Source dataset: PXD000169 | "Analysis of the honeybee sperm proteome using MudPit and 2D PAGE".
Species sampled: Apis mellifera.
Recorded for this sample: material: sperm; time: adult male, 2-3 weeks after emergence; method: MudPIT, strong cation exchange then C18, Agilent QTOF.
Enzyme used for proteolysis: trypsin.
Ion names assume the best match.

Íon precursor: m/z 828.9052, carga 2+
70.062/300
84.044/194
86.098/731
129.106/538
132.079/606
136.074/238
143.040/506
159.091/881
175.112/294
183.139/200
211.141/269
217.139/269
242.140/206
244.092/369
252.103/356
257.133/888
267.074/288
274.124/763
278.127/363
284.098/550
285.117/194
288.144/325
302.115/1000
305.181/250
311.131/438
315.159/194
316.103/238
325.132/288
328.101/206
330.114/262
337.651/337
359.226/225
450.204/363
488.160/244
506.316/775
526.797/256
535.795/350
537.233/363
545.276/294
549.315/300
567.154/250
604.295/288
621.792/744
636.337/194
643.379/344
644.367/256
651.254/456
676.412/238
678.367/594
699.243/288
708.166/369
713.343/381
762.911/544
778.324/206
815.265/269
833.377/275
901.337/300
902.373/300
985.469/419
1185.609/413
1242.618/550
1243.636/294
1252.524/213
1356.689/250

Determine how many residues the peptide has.
14 residues long.

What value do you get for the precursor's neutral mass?
Applying (m/z − 1.00728) × 2 yields 1655.796 Da.

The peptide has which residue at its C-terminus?
Arginine, written R.

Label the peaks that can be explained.
175.112: y1 +R | 506.316: y4 +FLA | 643.379: y5 +H | 535.795: y9++ | 1185.609: y10 +D | 1242.618: y11 +G | 621.792: y11++ | 678.367: y12++ +L | 302.115: b2 +DW | 901.337: b8 | 526.797: y9-H2O++ | 762.911: y13-NH3++ | 284.098: b2-H2O | 274.124: a2 | 84.044: immonium Q-NH3 | 86.098: immonium L/I | 159.091: immonium W | 1243.636: y11 iso1

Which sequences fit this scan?
DWLGDQDAIHFLAR (confidence 99%)